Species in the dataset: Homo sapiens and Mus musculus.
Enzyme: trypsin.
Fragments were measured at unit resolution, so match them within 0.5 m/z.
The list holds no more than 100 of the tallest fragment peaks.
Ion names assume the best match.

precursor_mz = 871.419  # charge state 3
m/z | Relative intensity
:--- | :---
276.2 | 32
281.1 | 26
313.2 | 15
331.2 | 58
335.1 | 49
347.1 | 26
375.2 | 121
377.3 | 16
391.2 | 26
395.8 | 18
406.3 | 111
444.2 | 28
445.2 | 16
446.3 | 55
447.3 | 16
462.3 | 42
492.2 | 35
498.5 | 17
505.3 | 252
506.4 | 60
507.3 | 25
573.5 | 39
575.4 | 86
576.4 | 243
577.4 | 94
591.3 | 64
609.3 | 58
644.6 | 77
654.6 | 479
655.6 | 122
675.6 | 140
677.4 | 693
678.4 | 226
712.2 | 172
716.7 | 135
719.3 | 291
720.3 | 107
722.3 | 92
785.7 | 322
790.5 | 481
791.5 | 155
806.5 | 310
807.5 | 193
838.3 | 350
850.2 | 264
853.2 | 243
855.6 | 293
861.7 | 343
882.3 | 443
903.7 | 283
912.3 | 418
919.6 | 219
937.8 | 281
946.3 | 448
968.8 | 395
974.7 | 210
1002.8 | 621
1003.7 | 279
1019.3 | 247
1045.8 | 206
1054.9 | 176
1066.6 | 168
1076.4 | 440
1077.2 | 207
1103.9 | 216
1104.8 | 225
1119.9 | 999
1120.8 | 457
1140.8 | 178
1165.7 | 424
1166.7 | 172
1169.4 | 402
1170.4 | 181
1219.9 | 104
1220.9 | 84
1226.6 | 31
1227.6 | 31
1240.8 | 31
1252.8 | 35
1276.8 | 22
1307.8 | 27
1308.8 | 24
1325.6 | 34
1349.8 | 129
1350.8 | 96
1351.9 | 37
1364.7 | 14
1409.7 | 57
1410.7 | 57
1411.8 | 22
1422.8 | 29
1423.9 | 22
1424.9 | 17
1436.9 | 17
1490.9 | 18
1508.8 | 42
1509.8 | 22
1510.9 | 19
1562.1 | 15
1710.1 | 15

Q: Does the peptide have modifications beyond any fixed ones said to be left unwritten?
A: Yes, the peptide bears carbamidomethylation on C1 and carbamidomethylation on C24.

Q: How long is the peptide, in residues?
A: Residue count: 25.

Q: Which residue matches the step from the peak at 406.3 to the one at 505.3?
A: Observed 99.0, residue mass 99.1, matched to valine (V).

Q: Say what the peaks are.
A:
| m/z | ion |
|---|---|
| 335.1 | y2+ |
| 406.3 | y3+ |
| 505.3 | y4+ |
| 576.4 | y5+ |
| 677.4 | y6+ |
| 790.5 | y7+ |
| 903.7 | y8+ |
| 974.7 | y9+ |
| 644.6 | y13++ |
| 716.7 | y15++ |
| 838.3 | y17++ |
| 882.3 | y18++ |
| 946.3 | y19++ |
| 1002.8 | y20++ |
| 1076.4 | y21++ |
| 1119.9 | y22++ |
| 1169.4 | y23++ |
| 1226.6 | y24++ |
| 276.2 | b2+ |
| 375.2 | b3+ |
| 462.3 | b4+ |
| 609.3 | b5+ |
| 722.3 | b6+ |
| 850.2 | b7+ |
| 1066.6 | b9+ |
| 1325.6 | b12+ |
| 855.6 | b17++ |
| 912.3 | b18++ |
| 968.8 | b19++ |
| 1019.3 | b20++ |
| 1054.9 | b21++ |
| 1219.9 | b24++ |
| 444.2 | b4-H2O+ |
| 919.6 | b8-H2O+ |
| 654.6 | b12-H2O++ |
| 347.1 | a3+ |
| 1045.8 | y10+ or b21-H2O++ |
| 506.4 | y4+ M+1 |
| 577.4 | y5+ M+1 |
| 678.4 | y6+ M+1 |
| 791.5 | y7+ M+1 |

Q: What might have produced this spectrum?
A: C(+57.02)DVSFLQSEDGSGKGAALITAVAC(+57.02)R (secure)

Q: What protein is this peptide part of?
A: Hexokinase-2 (HK2, P52789, Homo sapiens), residues 886 to 910.

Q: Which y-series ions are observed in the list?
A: y2, y3, y4, y5, y6, y7, y8, y9, y13, y15, y17, y18, y19, y20, y21, y22, y23 and y24.